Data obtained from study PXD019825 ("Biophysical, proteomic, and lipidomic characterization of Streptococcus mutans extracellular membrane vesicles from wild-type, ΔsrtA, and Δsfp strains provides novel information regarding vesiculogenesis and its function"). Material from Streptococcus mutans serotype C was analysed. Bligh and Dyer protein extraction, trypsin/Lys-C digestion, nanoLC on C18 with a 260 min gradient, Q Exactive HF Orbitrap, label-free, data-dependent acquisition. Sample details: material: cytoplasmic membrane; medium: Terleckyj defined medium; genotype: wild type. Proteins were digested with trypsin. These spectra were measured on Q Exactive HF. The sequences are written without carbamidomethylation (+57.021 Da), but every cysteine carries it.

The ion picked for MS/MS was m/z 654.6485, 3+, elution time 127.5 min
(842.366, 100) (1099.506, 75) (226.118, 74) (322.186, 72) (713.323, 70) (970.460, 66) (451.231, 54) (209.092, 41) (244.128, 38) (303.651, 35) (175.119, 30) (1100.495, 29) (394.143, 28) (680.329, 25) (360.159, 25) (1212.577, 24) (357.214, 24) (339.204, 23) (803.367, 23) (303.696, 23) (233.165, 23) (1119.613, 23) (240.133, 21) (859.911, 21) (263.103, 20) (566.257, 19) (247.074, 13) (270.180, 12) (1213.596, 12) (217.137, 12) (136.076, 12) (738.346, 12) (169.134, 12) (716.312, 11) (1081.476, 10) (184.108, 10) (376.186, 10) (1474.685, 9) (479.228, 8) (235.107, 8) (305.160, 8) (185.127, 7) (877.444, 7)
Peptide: DKLMDFLEKEFDEFR
Probability: 99%
Alternative assignments: none
Modified residues: none; Molecular formula: C89H132N20O28S; Precursor error: -0.2 ppm; Intensity explained: 73%; Cleavages seen: 13 of 14; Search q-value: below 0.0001; Taxon: Streptococcus mutans; Measured neutral mass: 1960.924 Da; Residues the ladder does not order: D1-K2
Matched peaks: y1 175.119, y3^2+ 226.118, int DF-CO 235.107, b2 244.128, int MD 247.074, int DF 263.103, y2-NH3 305.160, y2 322.186, b3-H2O 339.204, b3 357.214, int LMD 360.159, int DFL 376.186, int MDF 394.143, y3 451.231, y4 566.257, y10^2+ 680.329, y5 713.323, y12^2+ 803.367, y6 842.366, y13^2+ 859.911, y7 970.460, y8 1099.506, y9 1212.577, y11 1474.685